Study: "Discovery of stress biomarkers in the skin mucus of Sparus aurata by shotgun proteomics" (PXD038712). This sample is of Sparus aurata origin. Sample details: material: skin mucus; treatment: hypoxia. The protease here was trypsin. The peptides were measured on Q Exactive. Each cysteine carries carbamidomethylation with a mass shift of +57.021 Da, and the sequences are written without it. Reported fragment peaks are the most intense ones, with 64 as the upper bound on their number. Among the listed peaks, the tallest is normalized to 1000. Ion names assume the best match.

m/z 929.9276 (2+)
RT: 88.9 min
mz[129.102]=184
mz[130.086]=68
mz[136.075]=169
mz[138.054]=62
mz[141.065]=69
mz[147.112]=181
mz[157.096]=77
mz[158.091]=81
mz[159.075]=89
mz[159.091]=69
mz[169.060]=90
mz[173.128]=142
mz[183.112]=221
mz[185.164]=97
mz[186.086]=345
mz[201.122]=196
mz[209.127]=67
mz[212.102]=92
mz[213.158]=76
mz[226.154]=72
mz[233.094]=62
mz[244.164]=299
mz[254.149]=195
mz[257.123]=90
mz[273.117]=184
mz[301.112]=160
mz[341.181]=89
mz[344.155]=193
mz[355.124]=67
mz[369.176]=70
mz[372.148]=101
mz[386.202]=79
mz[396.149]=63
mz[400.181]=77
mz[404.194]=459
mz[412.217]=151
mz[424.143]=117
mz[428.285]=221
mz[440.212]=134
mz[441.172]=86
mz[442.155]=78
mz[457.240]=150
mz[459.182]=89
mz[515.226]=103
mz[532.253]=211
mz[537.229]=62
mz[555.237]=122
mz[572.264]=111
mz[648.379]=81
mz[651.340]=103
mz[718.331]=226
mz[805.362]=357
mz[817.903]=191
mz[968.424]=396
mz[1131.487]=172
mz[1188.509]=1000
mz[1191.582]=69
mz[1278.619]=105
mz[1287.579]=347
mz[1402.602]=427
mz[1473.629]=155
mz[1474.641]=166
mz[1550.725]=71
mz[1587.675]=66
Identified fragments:
- 147.112: y(1)
- 244.164: y(2)
- 404.194: y(3)
- 532.253: y(4)
- 718.331: y(5)
- 805.362: y(6)
- 968.424: y(7)
- 1131.487: y(8)
- 1188.509: y(9)
- 1287.579: y(10)
- 1402.602: y(11)
- 1473.629: y(12)
- 1587.675: y(13)
- 201.122: b(2)
- 386.202: b(4)
- 457.240: b(5)
- 572.264: b(6)
- 129.102: y(1)-H2O
- 130.086: y(1)-NH3
- 226.154: y(2)-H2O
- 515.226: y(4)-NH3
- 183.112: b(2)-H2O
- 254.149: b(3)-H2O
- 369.176: b(4)-NH3
- 440.212: b(5)-NH3
- 555.237: b(6)-NH3
- 173.128: a(2)
- 141.065: int SA-H2O
- 157.096: int VG
- 158.091: int AN-CO
- 159.075: int SA
- 186.086: int AN
- 257.123: int ANA
- 273.117: int SAN
- 301.112: int NAD
- 344.155: int SANA
- 372.148: int ANAD
- 400.181: int NADV
- 136.075: imm Y
- 159.091: imm W
- 1474.641: y(12) M+1
Best candidate: LSANADVGYYSWQCPK (prob. 99%)
Modified residues: only the fixed ones
Calculated mass: 1857.8356 Da
Precursor mass error: +2.7 ppm
Share of listed intensity explained: 79%
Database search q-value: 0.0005
From protein: START domain-containing protein 10 (stard14, A0A671UNT3)
Organism: Sparus aurata
Neutral mass: 1857.841 Da
Stretches of unproven order: L1-S2